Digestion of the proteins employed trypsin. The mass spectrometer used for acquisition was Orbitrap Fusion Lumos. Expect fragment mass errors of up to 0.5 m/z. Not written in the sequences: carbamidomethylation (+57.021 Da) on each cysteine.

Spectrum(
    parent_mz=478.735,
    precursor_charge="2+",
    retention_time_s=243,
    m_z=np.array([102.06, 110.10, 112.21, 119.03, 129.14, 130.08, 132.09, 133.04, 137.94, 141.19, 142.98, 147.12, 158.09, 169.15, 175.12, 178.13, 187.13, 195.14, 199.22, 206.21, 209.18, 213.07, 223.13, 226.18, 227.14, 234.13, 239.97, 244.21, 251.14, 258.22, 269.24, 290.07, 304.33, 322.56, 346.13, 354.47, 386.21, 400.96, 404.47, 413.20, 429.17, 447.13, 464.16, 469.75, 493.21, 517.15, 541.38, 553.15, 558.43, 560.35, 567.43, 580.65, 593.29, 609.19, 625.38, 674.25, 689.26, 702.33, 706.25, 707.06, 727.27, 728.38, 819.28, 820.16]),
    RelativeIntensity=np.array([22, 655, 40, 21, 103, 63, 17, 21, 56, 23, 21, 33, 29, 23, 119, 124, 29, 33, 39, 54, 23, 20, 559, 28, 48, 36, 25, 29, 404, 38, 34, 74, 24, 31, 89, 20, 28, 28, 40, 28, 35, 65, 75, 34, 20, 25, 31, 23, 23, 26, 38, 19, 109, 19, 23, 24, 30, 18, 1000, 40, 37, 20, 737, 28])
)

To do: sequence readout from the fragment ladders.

The precursor at m/z 478.735, charge 2+, has a neutral mass of 955.455 Da.

y series read C-terminus first; origin at water plus a proton (19.018):
y1 175.12: +156.10 = R
y3 464.16: +289.04 = maybe C(+57.02) + E; order not shown
y4 593.29: +129.13 = E
y5 706.25: +112.96 = L/I
y6 819.28: +113.03 = L/I
Whole peptide (MH+) minus the last y ion: 137.18 = H

Stepping through the b ions from the N-terminus, beginning from a proton (1.007):
b2 251.14: +250.13 = maybe H + L/I, or S + Y; order not shown
b4 493.21: +242.07 = maybe E + L/I, or K/Q + N; order not shown
From the last b ion to the whole peptide (MH+ - H2O): 445.24 = an unassigned stretch

Reading, N- to C-terminus: HLLE{289.04}R (unresolved stretches are given as masses). Leu and Ile weigh the same, so both are written L.

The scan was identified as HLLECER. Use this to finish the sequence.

289.04 = C(cam)E (calculated 289.073)
Its calculated mass is 955.455 Da, and the precursor gives 955.455.

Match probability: 99%
Peak identities:
158.09: y1-NH3
175.12: y1
223.13: a2
251.14: b2
346.13: b3-H2O
447.13: y3-NH3
464.16: y3
493.21: b4
593.29: y4
689.26: y5-NH3
706.25: y5
707.06: y5 13C
819.28: y6
820.16: y6 13C